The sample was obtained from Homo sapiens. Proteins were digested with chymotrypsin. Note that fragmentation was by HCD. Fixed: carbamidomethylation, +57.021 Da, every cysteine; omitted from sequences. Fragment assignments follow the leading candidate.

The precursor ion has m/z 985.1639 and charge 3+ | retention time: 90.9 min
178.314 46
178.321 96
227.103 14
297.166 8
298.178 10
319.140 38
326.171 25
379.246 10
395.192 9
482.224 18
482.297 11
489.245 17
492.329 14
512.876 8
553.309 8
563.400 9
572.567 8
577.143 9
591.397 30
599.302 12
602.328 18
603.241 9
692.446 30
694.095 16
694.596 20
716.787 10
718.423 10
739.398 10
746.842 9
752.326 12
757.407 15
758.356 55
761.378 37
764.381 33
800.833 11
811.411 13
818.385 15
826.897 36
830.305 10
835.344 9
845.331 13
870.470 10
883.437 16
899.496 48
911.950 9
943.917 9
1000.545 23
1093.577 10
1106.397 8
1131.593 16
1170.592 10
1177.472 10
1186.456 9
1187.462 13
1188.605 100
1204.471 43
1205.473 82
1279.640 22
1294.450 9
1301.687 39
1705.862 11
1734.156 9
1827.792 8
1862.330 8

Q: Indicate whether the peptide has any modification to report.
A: Negative.

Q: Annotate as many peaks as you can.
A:
- y(2), 319.14
- y(4), 489.25
- y(5), 602.33
- y(8), 899.50
- y(9), 1000.55
- y(10), 1131.59
- y(11), 1188.61
- y(12), 1301.69
- b(3), 379.25
- b(4), 492.33
- b(5), 591.40
- b(6), 692.45
- b(10), 1093.58
- b(12), 1279.64
- b(14)++, 761.38
- b(15)++, 826.90
- b(16)++, 883.44
- b(17)++, 911.95
- y(11)-H2O, 1170.59
- b(15)-NH3++, 818.39
- a(5), 563.40
- internal VTP, 298.18
- internal PTVIA, 482.30

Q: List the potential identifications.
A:
#1 KHLIVTPSGCGEQNMIGMTPTVIAVHY 0.99

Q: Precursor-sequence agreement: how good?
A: The calculated m/z equals 985.1626; accordingly, the error equals +1.3 ppm.

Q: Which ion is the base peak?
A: m/z 1188.605 is assigned as y(11), that is, the last 11 residues (GMTPTVIAVHY), charge 1+.